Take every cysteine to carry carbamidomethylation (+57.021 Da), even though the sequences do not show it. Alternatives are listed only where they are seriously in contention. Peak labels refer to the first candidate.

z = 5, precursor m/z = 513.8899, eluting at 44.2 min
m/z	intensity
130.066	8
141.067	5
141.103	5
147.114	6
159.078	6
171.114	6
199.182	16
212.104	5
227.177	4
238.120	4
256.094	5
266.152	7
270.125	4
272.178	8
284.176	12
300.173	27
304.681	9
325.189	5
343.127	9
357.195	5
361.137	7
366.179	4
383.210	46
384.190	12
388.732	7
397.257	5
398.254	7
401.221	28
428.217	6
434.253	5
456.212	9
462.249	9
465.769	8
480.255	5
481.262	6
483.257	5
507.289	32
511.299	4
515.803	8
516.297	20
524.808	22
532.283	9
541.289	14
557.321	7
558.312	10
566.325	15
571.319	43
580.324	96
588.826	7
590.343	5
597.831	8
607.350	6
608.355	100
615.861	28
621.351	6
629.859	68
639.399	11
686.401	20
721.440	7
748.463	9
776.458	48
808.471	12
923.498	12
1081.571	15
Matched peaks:
| m/z | ion |
|---|---|
| 141.067 | int GT-18 |
| 147.114 | y1 |
| 159.078 | int GT |
| 171.114 | int GL |
| 199.182 | int LI-28 |
| 212.104 | int PN |
| 227.177 | int LI |
| 284.176 | y2 |
| 304.681 | y5(2+) |
| 325.189 | int IPN |
| 361.137 | int GTDS |
| 384.190 | int PGTQ |
| 388.732 | b7(2+) |
| 397.257 | y3 |
| 398.254 | b4 |
| 462.249 | y8(2+) |
| 465.769 | b9(2+) |
| 483.257 | int PGTQV |
| 507.289 | b10-18(2+) |
| 511.299 | y4 |
| 516.297 | b10(2+) |
| 532.283 | y10-18(2+) |
| 541.289 | y10(2+) |
| 571.319 | b11-18(2+) |
| 580.324 | b11(2+) |
| 588.826 | y11-18(2+) |
| 597.831 | y11(2+) |
| 608.355 | y5 |
| 621.351 | b12-17(2+) |
| 629.859 | b12(2+) |
| 639.399 | b6 |
| 686.401 | b13(2+) |
| 721.440 | y6 |
| 748.463 | a7 |
| 776.458 | b7 |
| 808.471 | y7 |
| 923.498 | y8 |
| 1081.571 | y10 |
Best hit: RGLAIQHPGTQVLIGTDSIPNLHK (prob. 99%)
Modified residues: none
Formula: C113H189N35O33
Error: -2.2 ppm
Intensity explained: 70%
Bonds covered: 17 of 23
Measured neutral mass: 2564.413 Da
Cleavage: one end was not made by the enzyme
Residues the ladder does not order: R1-A4, I5-Q6, P8-G9, G15-T16

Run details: The proteins underwent trypsin digestion. Instrument used: Orbitrap Exploris 480. Fragmentation used: HCD.